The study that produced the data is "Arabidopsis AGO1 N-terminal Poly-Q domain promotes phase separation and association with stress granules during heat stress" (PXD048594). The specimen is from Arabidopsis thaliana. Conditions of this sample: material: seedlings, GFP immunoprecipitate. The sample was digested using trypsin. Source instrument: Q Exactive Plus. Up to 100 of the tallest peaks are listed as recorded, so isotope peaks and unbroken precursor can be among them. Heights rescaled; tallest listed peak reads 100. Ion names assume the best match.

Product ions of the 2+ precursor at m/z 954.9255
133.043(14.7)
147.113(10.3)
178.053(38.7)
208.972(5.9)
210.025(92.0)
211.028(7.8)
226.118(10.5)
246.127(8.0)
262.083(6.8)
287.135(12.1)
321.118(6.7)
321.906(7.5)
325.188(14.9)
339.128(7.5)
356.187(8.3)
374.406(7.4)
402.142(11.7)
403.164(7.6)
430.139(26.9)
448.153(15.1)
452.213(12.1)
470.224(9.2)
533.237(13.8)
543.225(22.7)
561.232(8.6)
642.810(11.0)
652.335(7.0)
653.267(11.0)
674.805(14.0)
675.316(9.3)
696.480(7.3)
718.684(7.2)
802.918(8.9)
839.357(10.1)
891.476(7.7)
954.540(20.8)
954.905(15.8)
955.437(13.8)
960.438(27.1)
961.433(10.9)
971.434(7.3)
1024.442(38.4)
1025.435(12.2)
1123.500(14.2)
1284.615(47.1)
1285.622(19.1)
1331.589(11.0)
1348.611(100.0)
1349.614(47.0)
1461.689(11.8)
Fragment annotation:
133.04: imm. C(cam)
147.11: y1
226.12: PQ internal
262.08: TC(+57.02) internal
325.19: PQV internal
430.14: b4-H2O
448.15: b4
533.24: a5
543.23: b5-H2O
561.23: b5
642.81: y11-CH4SO(2+)
653.27: y5
674.81: y11(2+)
839.36: y6
960.44: y8-CH4SO
961.43: y8-CH4SO M+1
1024.44: y8
1123.50: y9
1284.62: y11-CH4SO
1285.62: y11-CH4SO M+1
1331.59: y11-NH3
1348.61: y11
1349.61: y11 M+1
1461.69: y12
Peptide call: EGTC(+57.02)LPQVGQWNM(+15.99)MNK
Estimated confidence: low
Not ruled out: EGTC(+57.02)LPQVGQWNMM(+15.99)NK - very low
The site of the modification is ambiguous.
Measured neutral mass: 1907.836 Da